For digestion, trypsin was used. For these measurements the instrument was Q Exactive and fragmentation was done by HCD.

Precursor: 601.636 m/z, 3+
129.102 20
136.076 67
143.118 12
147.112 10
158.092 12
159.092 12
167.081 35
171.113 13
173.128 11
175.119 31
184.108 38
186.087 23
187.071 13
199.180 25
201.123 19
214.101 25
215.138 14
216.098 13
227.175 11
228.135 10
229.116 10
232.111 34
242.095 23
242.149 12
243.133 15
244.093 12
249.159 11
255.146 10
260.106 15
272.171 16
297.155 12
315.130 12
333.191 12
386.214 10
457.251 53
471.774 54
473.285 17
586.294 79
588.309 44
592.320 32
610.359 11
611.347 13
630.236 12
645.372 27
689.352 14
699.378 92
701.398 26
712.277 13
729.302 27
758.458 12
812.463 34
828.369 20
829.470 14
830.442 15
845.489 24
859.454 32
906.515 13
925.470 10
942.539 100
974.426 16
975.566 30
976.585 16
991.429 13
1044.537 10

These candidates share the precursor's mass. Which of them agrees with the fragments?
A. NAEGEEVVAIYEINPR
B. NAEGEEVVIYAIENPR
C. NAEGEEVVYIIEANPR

It's C: NAEGEEVVYIIEANPR. Matches (b and y ions) = 8 for A, 9 for B and 13 for C.

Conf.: 99%
Peaks accounted for:
imm Y	136.076
a2	158.092
y1	175.119
b2	186.087
y2-NH3	255.146
y2	272.171
b3	315.130
y3	386.214
y4	457.251
y5	586.294
b6	630.236
y6	699.378
b7-NH3	712.277
b7	729.302
y7	812.463
b8	828.369
b9	991.429